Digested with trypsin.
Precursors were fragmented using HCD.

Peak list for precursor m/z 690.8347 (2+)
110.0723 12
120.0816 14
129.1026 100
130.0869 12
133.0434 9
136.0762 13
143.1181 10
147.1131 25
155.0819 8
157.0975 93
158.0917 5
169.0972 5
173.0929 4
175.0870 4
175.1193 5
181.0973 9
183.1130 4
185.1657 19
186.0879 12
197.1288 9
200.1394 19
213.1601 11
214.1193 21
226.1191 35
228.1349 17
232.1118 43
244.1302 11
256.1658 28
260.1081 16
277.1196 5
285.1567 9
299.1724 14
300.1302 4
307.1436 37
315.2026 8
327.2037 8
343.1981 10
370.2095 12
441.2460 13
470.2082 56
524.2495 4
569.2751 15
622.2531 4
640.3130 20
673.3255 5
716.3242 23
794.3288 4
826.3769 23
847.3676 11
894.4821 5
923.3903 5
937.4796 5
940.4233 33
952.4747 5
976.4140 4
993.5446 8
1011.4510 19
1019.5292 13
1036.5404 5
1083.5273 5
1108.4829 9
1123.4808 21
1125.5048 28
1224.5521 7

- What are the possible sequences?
  [Carbamyl]-LVNANGEAVYC[Carbamidomethyl]K
Probability: 0.99

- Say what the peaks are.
  129.10 is a1 | 130.09 is y1-NH3 | 133.04 is Imm-C(cam) | 136.08 is Imm-Y | 147.11 is y1 | 157.10 is b1 | 158.09 is int. NA-CO | 186.09 is int. NA | 214.12 is int. VN | 256.17 is b2 | 285.16 is int. VNA | 300.13 is int. NAN | 307.14 is y2 | 370.21 is b3 | 441.25 is b4 | 470.21 is y3 | 569.28 is y4 | 640.31 is y5 | 826.38 is y7 | 923.39 is y8-NH3 | 940.42 is y8 | 1011.45 is y9 | 1108.48 is y10-NH3 | 1125.50 is y10

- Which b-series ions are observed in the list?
  b1, b2, b3 and b4.